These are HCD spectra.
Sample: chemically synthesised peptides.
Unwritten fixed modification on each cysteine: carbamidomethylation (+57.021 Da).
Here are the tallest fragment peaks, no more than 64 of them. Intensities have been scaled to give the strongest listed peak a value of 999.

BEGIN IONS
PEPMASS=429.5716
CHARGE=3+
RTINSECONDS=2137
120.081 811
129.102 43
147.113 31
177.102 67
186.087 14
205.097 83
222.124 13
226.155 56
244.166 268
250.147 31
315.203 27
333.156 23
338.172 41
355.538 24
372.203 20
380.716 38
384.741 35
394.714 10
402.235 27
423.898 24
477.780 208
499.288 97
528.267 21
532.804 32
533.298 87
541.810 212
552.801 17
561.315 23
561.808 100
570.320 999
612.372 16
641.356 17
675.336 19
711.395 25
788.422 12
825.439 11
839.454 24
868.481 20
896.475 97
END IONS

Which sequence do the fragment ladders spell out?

In neutral form, the 3+ precursor at m/z 429.5716 has a mass of 1285.693 Da.

y ladder as read from the C-terminus, with water plus a proton (19.018) as the base:
y1 147.113: +128.095 = K
y2 244.166: +97.053 = P
y3 315.203: +71.037 = A
y4 402.235: +87.032 = S
y5 499.288: +97.053 = P
y6 612.372: +113.084 = L/I
Intact peptide (MH+) less the final y ion: 674.33 = an unassigned stretch

b ladder from the N-terminus, baseline proton = 1.007:
b2 205.097: +204.090 = perhaps F + G (order unknown)
b3 333.156: +128.059 = Q
b5 675.336: +342.180 = perhaps R + W (order unknown)
b6 788.422: +113.086 = L/I

From these steps alone: [gap 204.090]Q[gap 342.180]LPSAPK. Each L may be isoleucine.

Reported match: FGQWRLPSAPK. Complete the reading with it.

FG accounts for the 204.090 gap (calc. 204.090).
WR accounts for the 342.180 gap (calc. 342.180).
Whole peptide: calculated 1285.693 Da, measured 1285.693.

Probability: 0.99
Marked peaks: 147.113 [y1+]; 244.166 [y2+]; 315.203 [y3+]; 402.235 [y4+]; 499.288 [y5+]; 250.147 [y5++]; 612.372 [y6+]; 384.741 [y7++]; 477.780 [y8++]; 541.810 [y9++]; 570.320 [y10++]; 205.097 [b2+]; 333.156 [b3+]; 675.336 [b5+]; 338.172 [b5++]; 788.422 [b6+]; 394.714 [b6++]; 129.102 [y1-H2O+]; 226.155 [y2-H2O+]; 532.804 [y9-H2O++]; 533.298 [y9-NH3++]; 561.315 [y10-H2O++]; 561.808 [y10-NH3++]; 177.102 [a2+]; 423.898 [prec-NH3+++]; 186.087 [GQ internal]; 528.267 [GQWR internal]; 120.081 [Imm-F]